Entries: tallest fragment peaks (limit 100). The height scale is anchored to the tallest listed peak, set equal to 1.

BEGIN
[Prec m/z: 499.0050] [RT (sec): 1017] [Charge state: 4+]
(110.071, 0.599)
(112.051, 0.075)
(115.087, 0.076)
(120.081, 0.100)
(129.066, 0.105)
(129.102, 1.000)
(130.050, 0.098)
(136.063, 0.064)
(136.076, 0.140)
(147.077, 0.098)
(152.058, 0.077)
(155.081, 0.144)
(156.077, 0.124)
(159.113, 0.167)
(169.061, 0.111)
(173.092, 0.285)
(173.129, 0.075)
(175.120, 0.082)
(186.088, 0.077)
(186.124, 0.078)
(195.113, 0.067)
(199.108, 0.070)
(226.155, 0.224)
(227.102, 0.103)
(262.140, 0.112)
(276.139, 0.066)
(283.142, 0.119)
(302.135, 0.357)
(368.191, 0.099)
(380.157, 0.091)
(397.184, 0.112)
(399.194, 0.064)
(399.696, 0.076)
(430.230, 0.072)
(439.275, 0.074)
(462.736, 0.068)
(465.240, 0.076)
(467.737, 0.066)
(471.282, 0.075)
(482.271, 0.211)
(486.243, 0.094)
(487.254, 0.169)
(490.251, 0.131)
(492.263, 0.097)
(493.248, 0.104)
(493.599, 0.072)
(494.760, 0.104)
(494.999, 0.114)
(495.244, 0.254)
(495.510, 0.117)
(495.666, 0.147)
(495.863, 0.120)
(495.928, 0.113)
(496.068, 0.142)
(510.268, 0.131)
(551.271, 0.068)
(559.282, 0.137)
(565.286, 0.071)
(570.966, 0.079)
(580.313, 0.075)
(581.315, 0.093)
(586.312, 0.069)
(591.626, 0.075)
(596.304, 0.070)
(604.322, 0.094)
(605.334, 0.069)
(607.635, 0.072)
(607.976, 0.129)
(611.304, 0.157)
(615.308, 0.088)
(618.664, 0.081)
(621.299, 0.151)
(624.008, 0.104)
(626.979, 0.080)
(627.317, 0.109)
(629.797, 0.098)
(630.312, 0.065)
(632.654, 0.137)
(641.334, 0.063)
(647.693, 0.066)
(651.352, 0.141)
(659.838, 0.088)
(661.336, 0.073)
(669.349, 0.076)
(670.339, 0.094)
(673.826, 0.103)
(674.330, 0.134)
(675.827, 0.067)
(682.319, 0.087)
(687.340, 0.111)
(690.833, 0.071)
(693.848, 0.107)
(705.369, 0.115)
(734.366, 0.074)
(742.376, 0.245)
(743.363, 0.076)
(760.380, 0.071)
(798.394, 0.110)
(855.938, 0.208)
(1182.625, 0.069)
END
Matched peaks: 302.135 (y3 +PEG); 430.230 (y4 +K); 559.282 (y5 +E); 687.340 (y6 +Q); 565.286 (y10^2); 629.797 (y11^2 +E); 693.848 (y12^2 +K); 742.376 (y13^2 +P); 495.244 (y13^3); 855.938 (y16^2 +GGL); 570.966 (y16^3); 632.654 (y18^3 +GQ); 155.081 (b2 +PG); 283.142 (b3 +Q); 397.184 (b5 +GG); 510.268 (b6 +L); 399.194 (y7-H2O^2); 380.157 (b5-NH3); 492.263 (b6-H2O); 493.248 (b6-NH3); 482.271 (a6)
Sequences that fit:
- PGQGGLPKEEGKQQEKPEG - 99%
Elemental formula: C84H137N25O31
Mass error: -0.2 ppm
Explained intensity: 24%
Backbone bonds with an ion: 12 of 18
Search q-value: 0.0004
Source protein: LIM and cysteine-rich domains protein 1 (LMCD1, Q9NZU5)
Protein's organism: Homo sapiens
Measured neutral mass: 1991.991 Da
Order not fixed by the main ion series: E10-Q13, P17-G19

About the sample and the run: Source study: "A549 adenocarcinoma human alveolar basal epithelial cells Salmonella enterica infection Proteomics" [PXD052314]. Species in the dataset: Escherichia coli and Homo sapiens. Conditions of this sample: strain: A549; material: cells. The peptides went into the measurement without being digested by a protease. Fragmentation by HCD; spectra measured on Orbitrap Exploris 480.